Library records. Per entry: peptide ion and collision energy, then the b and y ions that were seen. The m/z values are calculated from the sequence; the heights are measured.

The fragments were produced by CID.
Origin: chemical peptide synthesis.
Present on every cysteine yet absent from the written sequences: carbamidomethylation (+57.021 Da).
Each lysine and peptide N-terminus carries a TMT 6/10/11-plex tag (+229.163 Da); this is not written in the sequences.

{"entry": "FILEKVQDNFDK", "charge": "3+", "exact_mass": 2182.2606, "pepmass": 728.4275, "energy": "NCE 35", "productMz": [376.276, 377.239, 434.224, 490.323, 491.303, 545.357, 594.891, 603.407, 638.371, 658.921, 716.434, 732.449, 752.414, 773.456, 790.938, 846.990, 847.480, 867.441, 904.503, 995.500, 1089.707, 1094.568, 1188.776, 1431.861], "height": [815, 131, 26, 263, 210, 421, 342, 210, 158, 315, 920, 158, 920, 315, 210, 158, 447, 237, 999, 184, 131, 105, 53, 53], "assignment": ["y1", "b1", "y5²⁺", "b2", "y2", "b5²⁺", "b6²⁺", "b3", "y3", "b7²⁺", "b8²⁺", "b4", "y4", "b9²⁺", "y9²⁺", "b10²⁺", "y10²⁺", "y5", "b11²⁺", "y6", "b5", "y7", "b6", "b8"]}

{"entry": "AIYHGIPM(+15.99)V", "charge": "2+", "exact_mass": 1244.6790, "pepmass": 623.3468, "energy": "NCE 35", "productMz": [265.122, 362.174, 386.221, 442.763, 475.258, 491.290, 532.280, 564.807, 577.355, 714.414, 771.435, 884.519], "height": [30, 659, 40, 60, 20, 10, 20, 110, 30, 70, 80, 999], "assignment": ["y2", "y3", "b5²⁺", "b6²⁺", "y4", "b7²⁺", "y5", "b8²⁺", "b3", "b4", "b5", "b6"]}

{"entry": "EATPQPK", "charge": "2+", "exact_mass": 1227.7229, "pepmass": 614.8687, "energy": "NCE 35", "productMz": [359.213, 376.276, 430.250, 473.328, 531.298, 698.440, 756.409, 799.488, 853.462, 870.525], "height": [270, 50, 320, 999, 789, 889, 420, 200, 20, 220], "assignment": ["b1", "y1", "b2", "y2", "b3", "y4", "b5", "y5", "b6", "y6"]}

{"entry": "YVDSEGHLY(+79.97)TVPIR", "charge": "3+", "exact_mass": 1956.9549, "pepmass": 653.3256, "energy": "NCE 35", "productMz": [288.203, 385.256, 393.234, 471.246, 484.324, 492.302, 509.246, 539.776, 565.788, 568.287, 585.372, 607.329, 632.808, 676.324, 687.302, 694.361, 733.837, 737.826, 783.372, 787.360, 823.404, 828.402, 835.887, 880.425, 892.429, 941.486, 1017.484, 1078.545, 1135.566], "height": [20, 460, 50, 200, 120, 60, 999, 430, 230, 480, 340, 879, 120, 769, 390, 80, 40, 250, 60, 230, 529, 739, 50, 609, 110, 699, 110, 30, 20], "assignment": ["y2", "y3", "b1", "y7²⁺", "y4", "b2", "b7²⁺", "y8²⁺", "b8²⁺", "y9²⁺", "y5", "b3", "y10²⁺", "y11²⁺", "b9²⁺", "b4", "y12²⁺", "b10²⁺", "y13²⁺", "b11²⁺", "b5", "y6", "b12²⁺", "b6", "b13²⁺", "y7", "b7", "y8", "y9"]}